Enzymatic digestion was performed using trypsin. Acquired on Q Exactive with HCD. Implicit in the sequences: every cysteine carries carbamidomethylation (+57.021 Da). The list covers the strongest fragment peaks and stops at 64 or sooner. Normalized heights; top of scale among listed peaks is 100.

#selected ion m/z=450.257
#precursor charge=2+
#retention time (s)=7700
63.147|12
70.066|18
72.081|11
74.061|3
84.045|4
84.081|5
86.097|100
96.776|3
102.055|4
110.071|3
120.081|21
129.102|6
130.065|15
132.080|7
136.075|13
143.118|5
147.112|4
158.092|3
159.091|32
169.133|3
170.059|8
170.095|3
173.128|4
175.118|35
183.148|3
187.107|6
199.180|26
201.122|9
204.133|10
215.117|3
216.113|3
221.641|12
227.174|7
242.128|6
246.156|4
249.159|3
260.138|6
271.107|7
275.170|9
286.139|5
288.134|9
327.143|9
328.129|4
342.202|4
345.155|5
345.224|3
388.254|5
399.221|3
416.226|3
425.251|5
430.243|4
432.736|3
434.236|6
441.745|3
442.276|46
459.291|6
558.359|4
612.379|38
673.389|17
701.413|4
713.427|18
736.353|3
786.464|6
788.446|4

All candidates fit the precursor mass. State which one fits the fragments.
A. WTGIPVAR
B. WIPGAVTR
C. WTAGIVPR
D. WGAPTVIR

Final answer: A, WTGIPVAR. Matched b and y ion counts: 9 for A, 2 for B, 4 for C and 2 for D.

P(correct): 99%
What each peak is: 70.066 Imm-P; 72.081 Imm-V; 74.061 Imm-T; 86.097 Imm-L/I; 158.092 y(1)-NH3; 159.091 Imm-W; 175.118 y(1); 221.641 y(4)^2; 246.156 y(2); 260.138 a(2); 288.134 b(2); 327.143 b(3)-H2O; 345.155 b(3); 345.224 y(3); 425.251 y(4)-NH3; 441.745 parent-NH3^2; 442.276 y(4); 612.379 y(6); 713.427 y(7)